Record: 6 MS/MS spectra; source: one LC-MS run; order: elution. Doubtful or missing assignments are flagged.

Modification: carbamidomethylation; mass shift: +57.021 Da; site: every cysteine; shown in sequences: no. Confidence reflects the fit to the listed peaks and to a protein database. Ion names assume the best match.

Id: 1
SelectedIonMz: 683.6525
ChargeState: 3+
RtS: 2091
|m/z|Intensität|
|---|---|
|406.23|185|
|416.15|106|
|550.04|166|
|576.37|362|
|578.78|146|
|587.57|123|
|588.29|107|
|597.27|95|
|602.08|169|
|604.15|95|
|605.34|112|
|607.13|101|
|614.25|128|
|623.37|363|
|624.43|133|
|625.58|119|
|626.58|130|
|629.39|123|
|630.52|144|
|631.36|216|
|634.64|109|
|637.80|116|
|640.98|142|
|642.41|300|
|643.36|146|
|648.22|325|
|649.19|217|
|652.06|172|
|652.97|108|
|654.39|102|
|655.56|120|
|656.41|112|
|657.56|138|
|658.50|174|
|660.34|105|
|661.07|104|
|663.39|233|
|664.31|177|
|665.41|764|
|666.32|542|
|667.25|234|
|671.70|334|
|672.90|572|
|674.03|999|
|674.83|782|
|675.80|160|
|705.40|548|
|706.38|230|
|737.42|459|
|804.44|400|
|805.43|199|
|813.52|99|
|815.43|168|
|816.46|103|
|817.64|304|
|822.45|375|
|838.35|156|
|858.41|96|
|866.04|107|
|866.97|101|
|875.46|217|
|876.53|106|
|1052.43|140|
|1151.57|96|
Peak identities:
mz,ion
406.23,y4
576.37,y6 +GL
705.40,y7 +E
804.44,y8 +V
875.46,y9 +A
817.64,y15²⁺
416.15,b4
642.41,b6 +PE
623.37,b11²⁺
672.90,b12²⁺ +V
737.42,b13²⁺ +E
822.45,b15²⁺ +GL
866.04,b16²⁺ +S
578.78,b10-H2O²⁺
813.52,b15-H2O²⁺
643.36,b6 M+1
706.38,y7 M+1
805.43,y8 M+1
876.53,y9 M+1
Candidate sequences: {"KEASPEECDQAVEGLSTAK": "90%"}
Modified residues: only the fixed ones
Monoisotopic mass: 2047.9368 Da
Mass error: -0.6 ppm

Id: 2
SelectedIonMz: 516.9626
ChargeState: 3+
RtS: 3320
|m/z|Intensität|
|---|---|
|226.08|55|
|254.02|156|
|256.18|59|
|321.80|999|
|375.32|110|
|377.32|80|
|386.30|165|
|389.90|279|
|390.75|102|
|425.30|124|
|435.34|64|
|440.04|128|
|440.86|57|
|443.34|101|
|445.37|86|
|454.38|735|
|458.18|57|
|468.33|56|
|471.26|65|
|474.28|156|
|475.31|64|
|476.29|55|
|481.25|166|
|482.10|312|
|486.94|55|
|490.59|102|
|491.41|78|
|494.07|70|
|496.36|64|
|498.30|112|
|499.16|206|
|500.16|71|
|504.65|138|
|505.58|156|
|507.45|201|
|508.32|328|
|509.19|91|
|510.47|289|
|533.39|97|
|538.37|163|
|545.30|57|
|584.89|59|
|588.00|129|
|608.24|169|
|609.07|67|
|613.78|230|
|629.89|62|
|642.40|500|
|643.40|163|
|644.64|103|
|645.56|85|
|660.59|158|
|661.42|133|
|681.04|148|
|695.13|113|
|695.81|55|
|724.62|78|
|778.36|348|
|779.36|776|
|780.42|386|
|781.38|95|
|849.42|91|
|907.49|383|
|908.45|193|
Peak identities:
mz,ion
375.32,y3 +SIR
474.28,y4 +V
545.30,y5 +A
642.40,y6 +P
321.80,y6²⁺
386.30,y7²⁺ +E
613.78,y11²⁺
778.36,b7
389.90,b7²⁺
907.49,b8 +E
454.38,b8²⁺
588.00,b11²⁺ +PAV
377.32,y7-H2O²⁺
445.37,b8-H2O²⁺
538.37,b10²⁺ or a5
475.31,y4 M+1
643.40,y6 M+1
908.45,b8 M+1
Candidate sequences: {"SVHLEIVEPAVSIR": "50%", "SVHLELVEPAVSIR": "50%"}

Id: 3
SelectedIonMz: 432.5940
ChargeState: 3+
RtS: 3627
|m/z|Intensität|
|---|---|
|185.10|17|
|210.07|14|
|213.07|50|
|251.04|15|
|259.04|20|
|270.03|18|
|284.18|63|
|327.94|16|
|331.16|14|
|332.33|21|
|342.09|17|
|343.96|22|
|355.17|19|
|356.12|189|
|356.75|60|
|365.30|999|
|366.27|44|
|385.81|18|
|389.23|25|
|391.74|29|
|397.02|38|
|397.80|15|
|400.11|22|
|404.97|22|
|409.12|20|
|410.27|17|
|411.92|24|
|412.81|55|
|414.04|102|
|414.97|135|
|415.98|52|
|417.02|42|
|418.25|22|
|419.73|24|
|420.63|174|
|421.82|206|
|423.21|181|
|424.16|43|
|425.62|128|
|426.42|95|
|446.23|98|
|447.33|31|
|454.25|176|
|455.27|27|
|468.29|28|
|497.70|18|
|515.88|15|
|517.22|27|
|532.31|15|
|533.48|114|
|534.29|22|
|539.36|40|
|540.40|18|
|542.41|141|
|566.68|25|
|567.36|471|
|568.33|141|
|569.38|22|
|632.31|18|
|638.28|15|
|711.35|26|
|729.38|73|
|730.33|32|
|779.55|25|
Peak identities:
mz,ion
389.23,y3 +TIR
446.23,y4 +G
517.22,y5 +A
632.31,y6 +D
729.38,y7 +P
365.30,y7²⁺
421.82,y8²⁺ +I
542.41,y11²⁺ +AGL
213.07,b2 +LV
284.18,b3 +A
567.36,b6 +GLI
779.55,b8 +PD
425.62,b9²⁺ +A
711.35,y7-H2O
356.12,y7-H2O²⁺
533.48,y11-H2O²⁺
454.25,b5 or b10²⁺
447.33,y4 M+1
568.33,b6 M+1
730.33,y7 M+1
Candidate sequences: {"LVAGLIPDAGTIR": "99%"}
Modified residues: none
Monoisotopic mass: 1294.7609 Da
Mass error: -0.6 ppm

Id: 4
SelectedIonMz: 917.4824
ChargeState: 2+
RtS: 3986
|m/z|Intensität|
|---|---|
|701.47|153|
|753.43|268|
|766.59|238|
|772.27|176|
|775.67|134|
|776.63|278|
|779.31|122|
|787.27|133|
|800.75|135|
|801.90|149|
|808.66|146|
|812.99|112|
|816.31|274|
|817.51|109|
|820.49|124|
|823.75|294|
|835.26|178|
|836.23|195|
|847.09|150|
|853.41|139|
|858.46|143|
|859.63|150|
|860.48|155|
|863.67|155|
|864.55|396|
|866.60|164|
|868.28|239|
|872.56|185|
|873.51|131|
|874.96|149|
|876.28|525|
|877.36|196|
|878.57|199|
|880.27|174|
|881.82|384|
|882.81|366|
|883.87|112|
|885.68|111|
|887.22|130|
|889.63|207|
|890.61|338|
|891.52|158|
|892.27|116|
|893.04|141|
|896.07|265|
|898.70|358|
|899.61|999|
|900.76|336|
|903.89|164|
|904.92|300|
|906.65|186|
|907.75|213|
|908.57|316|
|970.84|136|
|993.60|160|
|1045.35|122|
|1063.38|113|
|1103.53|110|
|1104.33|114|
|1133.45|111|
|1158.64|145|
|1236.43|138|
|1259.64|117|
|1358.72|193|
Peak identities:
mz,ion
701.47,y6
772.27,y7 +A
885.68,y8 +L
1158.64,y11 +ADS
1259.64,y12 +T
1358.72,y13 +V
1133.45,b11
908.57,parent-H2O²⁺
Candidate sequences: {"NPTYVTADSLAIEALQK": "90%"}
Modified residues: none
Monoisotopic mass: 1832.9520 Da
Mass error: -1.0 ppm

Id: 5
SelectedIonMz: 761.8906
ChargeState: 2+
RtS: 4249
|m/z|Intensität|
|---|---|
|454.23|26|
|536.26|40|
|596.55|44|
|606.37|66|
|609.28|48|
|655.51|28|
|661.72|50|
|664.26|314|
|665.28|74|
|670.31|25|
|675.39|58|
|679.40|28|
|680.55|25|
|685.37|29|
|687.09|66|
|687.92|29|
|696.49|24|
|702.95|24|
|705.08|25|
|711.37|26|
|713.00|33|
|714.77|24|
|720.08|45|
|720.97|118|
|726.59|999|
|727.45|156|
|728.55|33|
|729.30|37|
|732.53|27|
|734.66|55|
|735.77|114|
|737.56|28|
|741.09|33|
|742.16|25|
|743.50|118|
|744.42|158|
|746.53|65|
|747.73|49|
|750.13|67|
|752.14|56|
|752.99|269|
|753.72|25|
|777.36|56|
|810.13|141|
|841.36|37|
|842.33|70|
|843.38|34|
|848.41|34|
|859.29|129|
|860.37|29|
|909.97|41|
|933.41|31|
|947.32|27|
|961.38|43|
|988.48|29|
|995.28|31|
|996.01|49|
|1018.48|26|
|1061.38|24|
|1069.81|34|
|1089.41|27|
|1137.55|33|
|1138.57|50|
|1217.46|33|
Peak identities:
mz,ion
454.23,y3 +CFK
664.26,y5 +PL
1137.55,y10
859.29,b9
743.50,b8-NH3
841.36,b9-H2O
842.33,b9-NH3
752.99,parent-H2O²⁺
665.28,y5 M+1
843.38,b9-NH3 M+1
860.37,b9 M+1
Candidate sequences: {"SNLAGM[Oxidation]GIVPLCFK": "85%"}
Modified residues: oxidation on M6
Monoisotopic mass: 1521.7684 Da
Mass error: -1.1 ppm

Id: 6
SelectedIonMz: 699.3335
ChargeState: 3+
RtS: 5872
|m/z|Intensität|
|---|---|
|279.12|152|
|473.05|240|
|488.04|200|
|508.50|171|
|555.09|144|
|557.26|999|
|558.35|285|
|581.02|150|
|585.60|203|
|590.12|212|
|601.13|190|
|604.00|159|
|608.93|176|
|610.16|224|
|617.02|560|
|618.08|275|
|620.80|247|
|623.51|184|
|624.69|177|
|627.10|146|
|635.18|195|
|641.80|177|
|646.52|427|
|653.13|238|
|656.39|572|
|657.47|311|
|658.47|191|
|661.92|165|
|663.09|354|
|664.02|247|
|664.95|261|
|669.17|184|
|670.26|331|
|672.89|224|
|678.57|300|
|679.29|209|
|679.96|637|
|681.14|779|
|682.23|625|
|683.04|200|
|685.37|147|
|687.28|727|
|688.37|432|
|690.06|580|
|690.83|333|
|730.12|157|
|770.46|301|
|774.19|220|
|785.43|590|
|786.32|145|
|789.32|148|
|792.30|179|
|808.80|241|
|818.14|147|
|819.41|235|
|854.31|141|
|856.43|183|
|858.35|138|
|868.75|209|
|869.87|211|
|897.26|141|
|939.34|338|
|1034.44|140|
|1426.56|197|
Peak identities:
mz,ion
557.26,y5
279.12,y5²⁺
670.26,y6 +L
785.43,y7 +D
856.43,y8 +A
653.13,y12²⁺
792.30,b7
939.34,b8 +F
555.09,b10²⁺ +LG
620.80,b11²⁺ +M
656.39,b12²⁺ +A
1426.56,b13 +D
770.46,b14²⁺ +L
897.26,b17²⁺ +PGV
590.12,b5-H2O
774.19,b7-H2O
1034.44,b9-H2O
558.35,y5 M+1
786.32,y7 M+1
Candidate sequences: {"ETMDMLAFLGMADLPGVER": "90%"}
Modified residues: none
Monoisotopic mass: 2094.9788 Da
Mass error: -0.1 ppm

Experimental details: The peptides result from digestion with trypsin. The spectra were recorded with CID fragmentation. Expect fragment mass errors of up to 0.5 m/z.